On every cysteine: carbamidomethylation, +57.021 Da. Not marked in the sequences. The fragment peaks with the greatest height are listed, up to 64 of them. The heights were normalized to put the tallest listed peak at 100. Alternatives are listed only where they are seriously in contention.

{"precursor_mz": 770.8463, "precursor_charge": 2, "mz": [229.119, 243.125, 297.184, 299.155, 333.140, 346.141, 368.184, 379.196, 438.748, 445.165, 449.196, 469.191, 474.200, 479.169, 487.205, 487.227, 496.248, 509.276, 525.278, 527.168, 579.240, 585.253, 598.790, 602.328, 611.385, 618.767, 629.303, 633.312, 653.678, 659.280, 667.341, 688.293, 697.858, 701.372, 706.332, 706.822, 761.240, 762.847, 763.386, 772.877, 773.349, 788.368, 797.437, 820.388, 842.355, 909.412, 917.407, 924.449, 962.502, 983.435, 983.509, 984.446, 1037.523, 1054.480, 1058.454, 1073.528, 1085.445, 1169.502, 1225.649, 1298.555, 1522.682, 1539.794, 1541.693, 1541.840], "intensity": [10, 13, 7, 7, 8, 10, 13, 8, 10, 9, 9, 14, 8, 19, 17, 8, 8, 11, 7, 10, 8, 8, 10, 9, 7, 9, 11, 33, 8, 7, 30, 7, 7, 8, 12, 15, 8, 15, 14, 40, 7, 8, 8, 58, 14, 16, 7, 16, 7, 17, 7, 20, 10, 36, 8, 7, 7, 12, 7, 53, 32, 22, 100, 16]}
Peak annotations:
b4-H2O: 469.191
b4: 487.205
y9^2+: 585.253
y11^2+: 706.332
y6: 820.388
y7: 983.435
y7 M+1: 984.446
y8: 1054.480
y9: 1169.502
y10: 1298.555
ID: ELEDAYWKDEDK
Conf.: almost certain, 99%
Monoisotopic mass: 1539.6729 Da
Bond coverage: 6 of 11
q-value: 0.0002
Species: Mus musculus
Residues whose order the peaks leave open: W7-K12

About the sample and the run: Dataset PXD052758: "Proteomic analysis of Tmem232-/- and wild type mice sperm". The specimen is from Mus musculus. Sample conditions: material: sperm from caudal epididymis; time: 8 weeks old; multiplexed genotypes: Tmem232 knockout and wild type. Proteins were subjected to digestion with trypsin. Instrument of acquisition: timsTOF Pro. Fragments with a clear isotope pattern were recalculated as singly charged ions.